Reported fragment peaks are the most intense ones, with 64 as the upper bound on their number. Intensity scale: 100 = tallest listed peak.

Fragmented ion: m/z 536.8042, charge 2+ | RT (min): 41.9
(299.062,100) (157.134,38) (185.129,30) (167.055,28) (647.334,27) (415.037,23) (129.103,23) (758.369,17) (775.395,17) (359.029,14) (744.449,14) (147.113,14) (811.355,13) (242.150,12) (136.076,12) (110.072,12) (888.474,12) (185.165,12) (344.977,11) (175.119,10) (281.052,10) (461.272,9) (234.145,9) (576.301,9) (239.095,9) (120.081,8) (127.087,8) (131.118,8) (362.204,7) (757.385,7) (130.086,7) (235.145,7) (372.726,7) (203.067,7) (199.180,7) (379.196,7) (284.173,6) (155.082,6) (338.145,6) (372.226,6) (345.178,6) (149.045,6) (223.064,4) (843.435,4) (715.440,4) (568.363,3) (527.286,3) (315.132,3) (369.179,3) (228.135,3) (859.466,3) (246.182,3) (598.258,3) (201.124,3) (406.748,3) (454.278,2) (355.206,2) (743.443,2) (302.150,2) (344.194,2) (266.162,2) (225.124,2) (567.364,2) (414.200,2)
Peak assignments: 147.113 [y1 +K], 234.145 [y2 +S], 362.204 [y3 +Q], 461.272 [y4 +V], 576.301 [y5 +D], 647.334 [y6 +A], 775.395 [y7 +Q], 888.474 [y8 +L], 185.129 [b2 +AL], 129.103 [y1-H2O], 130.086 [y1-NH3], 344.194 [y3-H2O], 345.178 [y3-NH3], 757.385 [y7-H2O], 758.369 [y7-NH3], 379.196 [y7-H2O++], 157.134 [a2], 315.132 [internal QAD], 414.200 [internal QADV]
Possible identities:
* ALLQADVQSK | 0.99
Matched intensity: 37%; Backbone bonds with an ion: 8 of 9; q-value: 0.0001; Protein: 3'(2'),5'-bisphosphate nucleotidase (A0A3Q7HI48); Residues: 77-86; Precursor neutral mass: 1071.594 Da

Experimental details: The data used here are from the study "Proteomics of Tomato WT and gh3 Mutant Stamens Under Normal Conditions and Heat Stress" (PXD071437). Sample species: Solanum lycopersicum. Sample details: strain: Micro-Tom; material: stamens from 10 mm floral buds. The proteins had been digested by trypsin. The measurements were made on Q Exactive.